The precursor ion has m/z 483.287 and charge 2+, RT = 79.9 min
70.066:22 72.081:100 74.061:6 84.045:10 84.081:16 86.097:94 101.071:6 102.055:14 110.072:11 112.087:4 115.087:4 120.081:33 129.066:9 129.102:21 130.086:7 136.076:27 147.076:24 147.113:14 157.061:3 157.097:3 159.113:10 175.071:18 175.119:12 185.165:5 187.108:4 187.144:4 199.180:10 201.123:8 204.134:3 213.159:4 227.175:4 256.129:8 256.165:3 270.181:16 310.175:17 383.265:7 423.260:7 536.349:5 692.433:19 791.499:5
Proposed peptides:
1. SSVGVLLYK [99%]
PTMs: none
Molecular formula: C45H76N10O13
Explained intensity: 76%
Cleavages seen: 6 of 8
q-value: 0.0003
Order taken from the database: G4-V5
Marked peaks:
72.08: imm(V)
84.08: imm(K-NH3)
86.10: imm(L/I)
129.10: y1-H2O
130.09: y1-NH3
136.08: imm(Y)
147.08: a2
147.11: y1
157.06: b2-H2O
157.10: internal VG
159.11: internal SV-CO
175.07: b2
185.17: internal VL-CO
187.11: internal SV
199.18: internal LL-CO
213.16: internal VL
227.18: internal LL
256.13: b3-H2O
256.17: internal VGV
270.18: internal GVL
310.18: y2
383.27: internal GVLL
423.26: y3
536.35: y4
692.43: y6
791.50: y7

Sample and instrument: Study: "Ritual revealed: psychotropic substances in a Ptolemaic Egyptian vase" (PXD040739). The sample: material: archaeological vase residue (pulverized pottery); extract: SDS digest with trypsin (S-Trap). Enzymatic digestion was performed using trypsin. For these measurements the instrument was Q Exactive Plus and fragmentation was done by HCD.